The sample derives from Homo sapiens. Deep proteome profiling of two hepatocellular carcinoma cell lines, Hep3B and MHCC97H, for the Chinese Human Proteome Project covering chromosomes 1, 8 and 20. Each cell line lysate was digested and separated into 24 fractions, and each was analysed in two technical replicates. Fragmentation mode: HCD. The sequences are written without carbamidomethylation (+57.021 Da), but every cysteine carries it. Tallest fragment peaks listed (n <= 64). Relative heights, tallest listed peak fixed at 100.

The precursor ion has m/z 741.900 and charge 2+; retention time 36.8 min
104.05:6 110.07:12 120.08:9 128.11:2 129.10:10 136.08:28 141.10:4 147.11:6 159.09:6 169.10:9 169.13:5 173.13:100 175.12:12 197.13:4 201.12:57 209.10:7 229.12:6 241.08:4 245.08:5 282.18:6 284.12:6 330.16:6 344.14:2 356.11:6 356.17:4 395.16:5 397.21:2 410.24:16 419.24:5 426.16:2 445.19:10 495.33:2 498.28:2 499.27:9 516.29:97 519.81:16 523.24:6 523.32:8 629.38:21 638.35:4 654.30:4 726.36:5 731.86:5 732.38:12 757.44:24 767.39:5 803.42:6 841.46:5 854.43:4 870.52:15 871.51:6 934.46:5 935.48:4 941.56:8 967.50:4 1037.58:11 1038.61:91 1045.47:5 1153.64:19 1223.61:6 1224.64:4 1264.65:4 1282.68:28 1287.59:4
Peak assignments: y_1 +R at 175.12, y_3 +PF at 419.24, y_4 +P at 516.29, y_5 +I at 629.38, y_6 +Q at 757.44, y_7 +L at 870.52, y_8 +A at 941.56, y_9 +P at 1038.61, y_9++ at 519.81, y_10 +D at 1153.64, y_11 +E at 1282.68, b_2 +TV at 201.12, b_3 +E at 330.16, b_4 +D at 445.19, b_7 +PAL at 726.36, b_8 +Q at 854.43, b_9 +I at 967.50, y_4-H2O at 498.28, y_4-NH3 at 499.27, a_2 at 173.13, PA-CO internal at 141.10, PA internal at 169.10, VE internal at 229.12, ED internal at 245.08, PAL internal at 282.18, DPA internal at 284.12, VED internal at 344.14, DPAL internal at 397.21, PALQ internal at 410.24, PALQI internal at 523.32, imm F at 120.08
Proposed peptide: TVEDPALQIPPFR
Posterior probability: 99%
Modifications: none
Formula: C68H107N17O20
Theoretical neutral mass: 1481.7878 Da
Intensity explained: 75%
From protein: RNA helicase aquarius (AQR, O60306)
Protein positions: 736-748
Protein's organism: Homo sapiens
Stretches of unproven order: T1-V2, P11-F12